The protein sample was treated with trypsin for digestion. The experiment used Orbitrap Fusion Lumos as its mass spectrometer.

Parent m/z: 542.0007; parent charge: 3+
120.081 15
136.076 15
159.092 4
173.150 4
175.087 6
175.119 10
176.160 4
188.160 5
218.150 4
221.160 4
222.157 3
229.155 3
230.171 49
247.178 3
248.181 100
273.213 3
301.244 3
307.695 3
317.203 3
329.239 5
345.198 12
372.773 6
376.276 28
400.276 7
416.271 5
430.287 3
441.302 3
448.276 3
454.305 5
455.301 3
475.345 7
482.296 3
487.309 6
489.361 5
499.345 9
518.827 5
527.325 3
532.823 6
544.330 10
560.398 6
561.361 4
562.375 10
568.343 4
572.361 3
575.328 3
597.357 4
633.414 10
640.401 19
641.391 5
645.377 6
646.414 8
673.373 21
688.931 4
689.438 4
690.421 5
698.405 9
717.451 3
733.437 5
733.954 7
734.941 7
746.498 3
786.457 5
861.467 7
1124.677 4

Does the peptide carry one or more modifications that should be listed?
Yes, the peptide is modified: a TMT 6/10/11-plex tag on the N-terminus and a TMT 6/10/11-plex tag on K10.

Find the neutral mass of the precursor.
Subtract 1.00728 from the m/z and multiply the result by 3: 1622.980 Da.

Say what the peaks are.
[(230.171, "intact tag"), (376.276, "y1"), (640.401, "y9(2+)"), (136.076, "immonium Y"), (345.198, "b1"), (633.414, "y4"), (562.375, "y3"), (698.405, "b4-NH3"), (861.467, "b5-NH3"), (475.345, "y2"), (597.357, "b3-NH3"), (317.203, "a1"), (575.328, "b8(2+)"), (746.498, "y5"), (307.695, "b3(2+)"), (430.287, "a2")]

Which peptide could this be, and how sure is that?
{"(tmt)-DLRTYLASVK(tmt)": "99%"}

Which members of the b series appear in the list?
b1, b3 and b8.

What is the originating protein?
Myc box-dependent-interacting protein 1 (Bin1, O08539), residues 64 to 73.

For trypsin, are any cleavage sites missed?
Cleavage was missed after R3, for a total of 1.

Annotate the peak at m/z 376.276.
Peak at m/z 376.276, assigned y1: the last residue (K), charge 1+.